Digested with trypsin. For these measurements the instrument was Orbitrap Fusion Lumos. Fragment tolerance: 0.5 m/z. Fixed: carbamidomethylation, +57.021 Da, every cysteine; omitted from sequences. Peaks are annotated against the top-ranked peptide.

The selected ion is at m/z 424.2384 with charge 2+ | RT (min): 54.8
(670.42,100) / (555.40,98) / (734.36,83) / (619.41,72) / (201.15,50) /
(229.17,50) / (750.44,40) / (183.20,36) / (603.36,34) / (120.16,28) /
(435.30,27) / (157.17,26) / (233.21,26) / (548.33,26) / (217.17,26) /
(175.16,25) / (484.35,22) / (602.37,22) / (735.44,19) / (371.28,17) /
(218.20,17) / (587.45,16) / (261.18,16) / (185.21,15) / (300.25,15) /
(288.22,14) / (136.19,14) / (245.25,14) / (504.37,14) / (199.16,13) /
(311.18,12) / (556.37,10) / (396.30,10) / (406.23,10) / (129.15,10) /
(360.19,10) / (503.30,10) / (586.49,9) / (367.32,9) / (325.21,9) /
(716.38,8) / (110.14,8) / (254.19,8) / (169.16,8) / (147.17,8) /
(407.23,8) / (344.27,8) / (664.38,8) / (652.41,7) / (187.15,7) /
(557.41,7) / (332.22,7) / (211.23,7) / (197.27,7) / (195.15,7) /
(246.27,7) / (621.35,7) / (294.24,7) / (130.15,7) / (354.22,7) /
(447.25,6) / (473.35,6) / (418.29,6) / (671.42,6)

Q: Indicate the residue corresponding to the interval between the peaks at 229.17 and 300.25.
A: Here the gap is 71.08, a match for alanine (A) with its residue mass of 71.04.

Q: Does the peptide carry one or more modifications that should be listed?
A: Yes. What should be reported: oxidation on M5.

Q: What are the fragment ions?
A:
157.17	y1-18
175.16	y1
201.15	a2
211.23	b2-18
229.17	b2
288.22	y2
300.25	b3
418.29	y3-17
435.30	y3
548.33	y4
602.37	y5-17
619.41	y5
716.38	y6-18
734.36	y6
735.44	y6 isotope

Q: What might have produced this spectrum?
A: LDALM(+15.99)LR
How sure: 99%